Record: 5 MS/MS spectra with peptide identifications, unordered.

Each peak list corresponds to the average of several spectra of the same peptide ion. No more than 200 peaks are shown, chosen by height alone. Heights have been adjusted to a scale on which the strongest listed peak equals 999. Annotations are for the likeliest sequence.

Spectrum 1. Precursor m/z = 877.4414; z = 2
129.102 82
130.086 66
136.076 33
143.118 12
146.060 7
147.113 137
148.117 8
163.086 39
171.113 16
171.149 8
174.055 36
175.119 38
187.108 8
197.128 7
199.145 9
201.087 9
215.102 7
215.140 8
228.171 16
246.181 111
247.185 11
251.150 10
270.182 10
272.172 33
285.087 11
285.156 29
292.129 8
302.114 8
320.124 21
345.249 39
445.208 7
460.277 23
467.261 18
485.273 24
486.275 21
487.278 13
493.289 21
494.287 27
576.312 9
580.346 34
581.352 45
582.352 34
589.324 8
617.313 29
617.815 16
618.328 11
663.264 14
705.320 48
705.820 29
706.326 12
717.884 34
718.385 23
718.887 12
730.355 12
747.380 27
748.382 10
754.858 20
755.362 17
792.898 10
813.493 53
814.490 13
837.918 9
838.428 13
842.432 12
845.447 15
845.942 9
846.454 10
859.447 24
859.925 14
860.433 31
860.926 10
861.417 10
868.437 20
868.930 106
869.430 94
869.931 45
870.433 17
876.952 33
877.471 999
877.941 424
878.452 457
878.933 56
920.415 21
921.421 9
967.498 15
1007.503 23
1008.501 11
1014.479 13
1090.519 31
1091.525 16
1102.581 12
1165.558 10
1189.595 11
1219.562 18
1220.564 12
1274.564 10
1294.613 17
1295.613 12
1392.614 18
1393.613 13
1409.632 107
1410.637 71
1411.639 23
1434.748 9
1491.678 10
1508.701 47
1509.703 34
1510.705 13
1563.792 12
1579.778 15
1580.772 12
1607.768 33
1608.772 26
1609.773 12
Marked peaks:
129.102 → y1-18
130.086 → y1-17
136.076 → imm(Y)
143.118 → int(GI-28)
147.113 → y1
148.117 → y1 M+1
163.086 → a1
171.113 → int(GI)
171.149 → int(VV-28)
187.108 → int(DV-28)
197.128 → int(IT-18)
199.145 → int(VV)
201.087 → int(AE)
215.102 → int(DV)
215.140 → int(IT)
228.171 → y2-18
246.181 → y2
247.185 → y2 M+1
292.129 → a2
302.114 → b2-18
320.124 → b2
345.249 → y3
460.277 → y4
589.324 → y5
663.264 → int(PYSAED)
705.320 → b12^2+
705.820 → b12^2+ M+1
706.326 → b12^2+ M+2
717.884 → y13^2+
718.385 → y13^2+ M+1
718.887 → y13^2+ M+2
730.355 → b6-17
747.380 → b6
748.382 → b6 M+1
754.858 → b13^2+
755.362 → b13^2+ M+1
868.437 → parent-18^2+
868.930 → parent-17^2+
869.430 → parent-17^2+ M+1
869.931 → parent-17^2+ M+2
870.433 → parent-17^2+ M+3
1007.503 → b8
1008.501 → b8 M+1
1165.558 → b10
1294.613 → b11
1295.613 → b11 M+1
1392.614 → b12-17
1393.613 → b12-17 M+1
1409.632 → b12
1410.637 → b12 M+1
1411.639 → b12 M+2
1434.748 → y13
1491.678 → b13-17
1508.701 → b13
1509.703 → b13 M+1
1510.705 → b13 M+2
1563.792 → y14
1579.778 → a14
1580.772 → a14 M+1
1607.768 → b14
1608.772 → b14 M+1
1609.773 → b14 M+2
Candidate: W[Trp->Kynurenin]EGITRPYSAEDVVK - almost certain

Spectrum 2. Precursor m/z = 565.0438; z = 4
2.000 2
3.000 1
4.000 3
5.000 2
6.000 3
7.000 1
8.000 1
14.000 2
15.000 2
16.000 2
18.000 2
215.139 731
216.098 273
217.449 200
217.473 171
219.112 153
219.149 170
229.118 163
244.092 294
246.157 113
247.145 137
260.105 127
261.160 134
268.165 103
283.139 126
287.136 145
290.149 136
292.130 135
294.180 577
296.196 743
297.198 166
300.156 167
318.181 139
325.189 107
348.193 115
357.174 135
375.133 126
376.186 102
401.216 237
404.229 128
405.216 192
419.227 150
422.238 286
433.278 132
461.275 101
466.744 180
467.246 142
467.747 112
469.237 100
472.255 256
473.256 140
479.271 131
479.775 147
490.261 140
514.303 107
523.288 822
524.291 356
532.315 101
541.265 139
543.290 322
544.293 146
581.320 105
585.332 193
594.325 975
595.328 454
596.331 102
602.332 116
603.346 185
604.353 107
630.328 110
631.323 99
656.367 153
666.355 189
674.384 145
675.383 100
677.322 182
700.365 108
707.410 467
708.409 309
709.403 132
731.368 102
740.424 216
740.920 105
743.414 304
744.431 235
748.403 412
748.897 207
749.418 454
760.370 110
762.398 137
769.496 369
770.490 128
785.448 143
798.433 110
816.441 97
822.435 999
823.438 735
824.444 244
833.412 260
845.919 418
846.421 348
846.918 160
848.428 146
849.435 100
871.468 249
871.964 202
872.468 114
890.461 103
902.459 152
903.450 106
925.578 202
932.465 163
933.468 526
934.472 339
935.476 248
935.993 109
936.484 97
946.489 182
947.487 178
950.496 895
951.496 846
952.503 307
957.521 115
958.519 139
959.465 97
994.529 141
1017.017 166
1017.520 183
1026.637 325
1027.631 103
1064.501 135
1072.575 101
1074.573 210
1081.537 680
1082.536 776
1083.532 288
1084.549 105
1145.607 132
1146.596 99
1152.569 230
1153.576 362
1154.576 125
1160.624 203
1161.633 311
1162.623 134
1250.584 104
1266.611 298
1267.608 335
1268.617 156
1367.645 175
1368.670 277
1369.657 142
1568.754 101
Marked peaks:
215.139 → b2
287.136 → int(TNA)
290.149 → int(FAA)
294.180 → y2
296.196 → b3-18
297.198 → b3-18 M+1
300.156 → int(DIA)
318.181 → int(VFA)
348.193 → int(TVF)
357.174 → int(QDI)
404.229 → y3-18
405.216 → y3-17
419.227 → int(TVFA)
422.238 → y3
433.278 → a4
461.275 → b4
466.744 → y8-18^2+
467.246 → y8-18^2+ M+1
467.747 → y8-18^2+ M+2
514.303 → b5-18
523.288 → y4
524.291 → y4 M+1
532.315 → b5
585.332 → b6-18
594.325 → y5
595.328 → y5 M+1
596.331 → y5 M+2
603.346 → b6
604.353 → b6 M+1
656.367 → b7-18
674.384 → b7
675.383 → b7 M+1
707.410 → y6
708.409 → y6 M+1
709.403 → y6 M+2
743.414 → b8-18
822.435 → y7
823.438 → y7 M+1
824.444 → y7 M+2
933.468 → y8-17
934.472 → y8-17 M+1
935.476 → y8-17 M+2
936.484 → y8-17 M+3
950.496 → y8
951.496 → y8 M+1
952.503 → y8 M+2
1160.624 → b12
Candidate: ITVFAAASLTNAM[Oxidation]QDIATQFK - almost certain

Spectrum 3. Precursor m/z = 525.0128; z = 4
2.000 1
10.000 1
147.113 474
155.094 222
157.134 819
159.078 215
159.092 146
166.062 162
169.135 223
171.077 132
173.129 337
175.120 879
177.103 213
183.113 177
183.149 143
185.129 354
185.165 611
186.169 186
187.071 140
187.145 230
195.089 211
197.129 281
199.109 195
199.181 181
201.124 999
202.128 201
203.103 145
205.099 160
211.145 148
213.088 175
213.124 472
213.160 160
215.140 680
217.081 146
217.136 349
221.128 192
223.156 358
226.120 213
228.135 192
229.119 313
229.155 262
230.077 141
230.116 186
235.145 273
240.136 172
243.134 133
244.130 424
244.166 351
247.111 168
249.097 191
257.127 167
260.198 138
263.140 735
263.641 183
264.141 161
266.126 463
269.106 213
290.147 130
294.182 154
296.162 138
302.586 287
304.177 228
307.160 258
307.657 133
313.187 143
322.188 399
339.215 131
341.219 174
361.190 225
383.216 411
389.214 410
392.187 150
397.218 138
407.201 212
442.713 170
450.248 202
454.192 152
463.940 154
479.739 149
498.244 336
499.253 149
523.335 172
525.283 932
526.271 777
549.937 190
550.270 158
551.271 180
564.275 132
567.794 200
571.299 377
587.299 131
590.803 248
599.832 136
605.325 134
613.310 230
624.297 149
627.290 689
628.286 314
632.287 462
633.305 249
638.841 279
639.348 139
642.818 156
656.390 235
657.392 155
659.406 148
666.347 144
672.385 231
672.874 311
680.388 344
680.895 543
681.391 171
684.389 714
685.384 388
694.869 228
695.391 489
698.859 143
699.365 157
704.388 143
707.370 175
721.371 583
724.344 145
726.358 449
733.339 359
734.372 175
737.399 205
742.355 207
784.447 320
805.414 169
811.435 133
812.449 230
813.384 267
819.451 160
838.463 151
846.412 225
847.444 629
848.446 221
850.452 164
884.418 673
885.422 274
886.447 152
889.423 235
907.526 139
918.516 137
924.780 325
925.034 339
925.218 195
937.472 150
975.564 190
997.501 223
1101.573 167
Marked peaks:
157.134 → a2
175.120 → y1
185.129 → b2
205.099 → y5^3+
290.147 → y2
294.182 → a3
304.177 → b3-18
307.160 → y5^2+
307.657 → y5^2+ M+1
322.188 → b3
389.214 → y3
407.201 → y7^2+
442.713 → y8^2+
450.248 → b4
549.937 → y15^3+
550.270 → y15^3+ M+1
567.794 → y10^2+
613.310 → y5
624.297 → y11-18^2+
633.305 → y11^2+
642.818 → b12^2+
724.344 → y6-18
733.339 → b7
734.372 → b14-17^2+
742.355 → y6
813.384 → y7
846.412 → b16-17^2+
884.418 → y8
885.422 → y8 M+1
997.501 → y9
Candidate: ALHQPDAVMHLAAESHVDR - almost certain

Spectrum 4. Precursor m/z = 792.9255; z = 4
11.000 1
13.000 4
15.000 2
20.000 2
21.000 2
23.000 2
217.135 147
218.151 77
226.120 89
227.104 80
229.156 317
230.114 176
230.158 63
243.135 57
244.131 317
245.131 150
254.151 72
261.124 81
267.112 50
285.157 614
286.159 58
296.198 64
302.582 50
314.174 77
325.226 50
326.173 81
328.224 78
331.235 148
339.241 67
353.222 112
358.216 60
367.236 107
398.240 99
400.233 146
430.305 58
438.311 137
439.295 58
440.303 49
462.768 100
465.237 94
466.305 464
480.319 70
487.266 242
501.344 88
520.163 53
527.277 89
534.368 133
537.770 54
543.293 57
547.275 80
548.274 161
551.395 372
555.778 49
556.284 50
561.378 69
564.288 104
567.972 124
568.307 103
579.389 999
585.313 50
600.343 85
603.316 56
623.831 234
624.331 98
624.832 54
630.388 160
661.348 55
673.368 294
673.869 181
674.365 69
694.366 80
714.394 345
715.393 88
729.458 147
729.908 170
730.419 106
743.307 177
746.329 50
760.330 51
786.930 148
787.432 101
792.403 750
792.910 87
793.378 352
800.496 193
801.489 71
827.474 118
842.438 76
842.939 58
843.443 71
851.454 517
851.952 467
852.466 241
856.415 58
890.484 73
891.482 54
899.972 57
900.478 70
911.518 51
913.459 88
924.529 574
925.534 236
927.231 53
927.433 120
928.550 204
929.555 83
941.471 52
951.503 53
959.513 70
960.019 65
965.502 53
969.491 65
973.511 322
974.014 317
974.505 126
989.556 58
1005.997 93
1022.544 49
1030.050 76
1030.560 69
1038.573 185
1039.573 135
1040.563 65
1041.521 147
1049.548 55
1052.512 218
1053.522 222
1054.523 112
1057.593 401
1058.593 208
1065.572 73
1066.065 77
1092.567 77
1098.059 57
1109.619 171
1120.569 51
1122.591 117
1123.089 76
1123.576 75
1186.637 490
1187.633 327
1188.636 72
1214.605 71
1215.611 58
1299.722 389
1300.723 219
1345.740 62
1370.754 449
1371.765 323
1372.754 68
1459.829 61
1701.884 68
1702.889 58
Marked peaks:
244.131 → y4^2+
296.198 → int(PVV)
326.173 → b3-18
400.233 → y3
462.768 → y8^2+
487.266 → y4
567.972 → b15^3+
568.307 → b15^3+ M+1
600.343 → y5
623.831 → b11^2+
624.331 → b11^2+ M+1
624.832 → b11^2+ M+2
673.368 → b12^2+
673.869 → b12^2+ M+1
674.365 → b12^2+ M+2
694.366 → b6
714.394 → y6
715.393 → y6 M+1
729.908 → b13^2+
730.419 → b13^2+ M+1
786.930 → b14^2+
787.432 → b14^2+ M+1
827.474 → y7
842.438 → b15-18^2+
842.939 → b15-18^2+ M+1
843.443 → b15-18^2+ M+2
851.454 → b15^2+
851.952 → b15^2+ M+1
852.466 → b15^2+ M+2
890.484 → b8
891.482 → b8 M+1
899.972 → b16^2+
900.478 → b16^2+ M+1
924.529 → y8
925.534 → y8 M+1
965.502 → b17-17^2+
989.556 → b9
1038.573 → y9
1039.573 → y9 M+1
1040.563 → y9 M+2
1092.567 → y10-17
1109.619 → y10
1345.740 → b12
1370.754 → y12
1371.765 → y12 M+1
1372.754 → y12 M+2
1701.884 → b15
1702.889 → b15 M+1
Candidate: ITEGRHPVVEQVLNEPF[Deamidated]IANPLNLSPQR - almost certain

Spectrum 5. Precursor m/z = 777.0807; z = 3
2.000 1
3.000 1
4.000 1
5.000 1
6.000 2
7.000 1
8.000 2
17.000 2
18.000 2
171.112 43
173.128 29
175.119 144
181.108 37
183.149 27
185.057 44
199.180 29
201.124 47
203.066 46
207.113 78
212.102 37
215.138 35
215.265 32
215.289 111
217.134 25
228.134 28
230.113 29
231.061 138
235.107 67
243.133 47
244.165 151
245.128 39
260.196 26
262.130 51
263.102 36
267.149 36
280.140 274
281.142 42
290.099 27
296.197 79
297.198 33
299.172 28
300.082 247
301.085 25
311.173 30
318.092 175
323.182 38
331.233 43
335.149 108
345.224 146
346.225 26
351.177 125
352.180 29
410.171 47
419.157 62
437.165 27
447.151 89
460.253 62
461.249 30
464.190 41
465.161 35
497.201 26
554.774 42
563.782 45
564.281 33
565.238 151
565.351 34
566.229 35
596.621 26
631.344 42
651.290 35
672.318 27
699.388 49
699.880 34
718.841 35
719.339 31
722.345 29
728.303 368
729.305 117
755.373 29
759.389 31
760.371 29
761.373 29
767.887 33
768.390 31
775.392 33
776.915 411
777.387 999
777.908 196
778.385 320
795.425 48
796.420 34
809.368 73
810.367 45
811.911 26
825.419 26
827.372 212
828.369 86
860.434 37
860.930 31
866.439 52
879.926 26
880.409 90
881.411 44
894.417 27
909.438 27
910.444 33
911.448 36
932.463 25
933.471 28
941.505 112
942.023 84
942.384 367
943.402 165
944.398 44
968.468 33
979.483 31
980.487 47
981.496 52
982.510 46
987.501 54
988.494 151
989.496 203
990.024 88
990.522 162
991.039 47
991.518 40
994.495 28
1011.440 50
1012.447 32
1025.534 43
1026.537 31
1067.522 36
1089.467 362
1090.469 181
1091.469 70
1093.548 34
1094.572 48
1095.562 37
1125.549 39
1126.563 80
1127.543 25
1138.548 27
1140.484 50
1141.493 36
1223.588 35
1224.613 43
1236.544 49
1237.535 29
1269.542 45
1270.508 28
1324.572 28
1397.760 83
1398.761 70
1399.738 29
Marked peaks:
260.196 → y2
262.130 → b3-18
280.140 → b3
281.142 → b3 M+1
323.182 → a4
331.233 → y3
351.177 → b4
352.180 → b4 M+1
699.388 → y12^2+
699.880 → y12^2+ M+1
759.389 → y13-17^2+
795.425 → b8
796.420 → b8 M+1
932.463 → b9
933.471 → b9 M+1
941.505 → y16^2+
942.023 → y16^2+ M+1
981.496 → y17-17^2+
990.024 → y17^2+
990.522 → y17^2+ M+1
991.039 → y17^2+ M+2
1025.534 → y18^2+
1397.760 → y12
1398.761 → y12 M+1
Candidate: AAHAPFISHPAEFC[Carbamidomethyl]HLLVALK - highly likely

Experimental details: The specimen is from Escherichia coli. Fragment ions were generated by HCD.